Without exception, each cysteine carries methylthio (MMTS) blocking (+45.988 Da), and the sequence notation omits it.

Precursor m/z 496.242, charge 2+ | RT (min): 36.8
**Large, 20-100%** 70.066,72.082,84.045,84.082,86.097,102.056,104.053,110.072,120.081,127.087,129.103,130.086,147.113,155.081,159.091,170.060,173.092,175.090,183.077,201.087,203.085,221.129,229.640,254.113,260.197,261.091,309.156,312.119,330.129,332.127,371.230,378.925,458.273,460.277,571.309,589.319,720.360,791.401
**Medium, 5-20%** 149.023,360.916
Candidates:
  EAAMEAEIK - 0.99
Intensity explained: 64%; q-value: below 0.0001; Taxon: Homo sapiens; Neutral mass: 990.469 Da; Residues whose order the peaks leave open: E1-A2, A6-E7
Assignments: 147.11: y1 | 260.20: y2 | 460.28: y4 | 589.32: y5 | 720.36: y6 | 791.40: y7 | 201.09: b2 | 129.10: y1-H2O | 130.09: y1-NH3 | 371.23: y3-H2O | 571.31: y5-H2O | 183.08: b2-H2O | 254.11: b3-H2O | 102.06: a1 | 173.09: a2 | 175.09: int. AM-CO | 203.09: int. AM | 261.09: int. ME | 312.12: int. EAE-H2O | 330.13: int. EAE | 332.13: int. AME | 84.05: imm(E-H2O) | 84.08: imm(K-NH3) | 86.10: imm(L/I) | 104.05: imm(M)

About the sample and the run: Organism: Homo sapiens. Sample conditions: material: nuclear extract of leukemia cells; extract: BRD4 immunopurification, on-bead digest. The proteins underwent trypsin digestion. MS instrument: Q Exactive | fragmentation: HCD.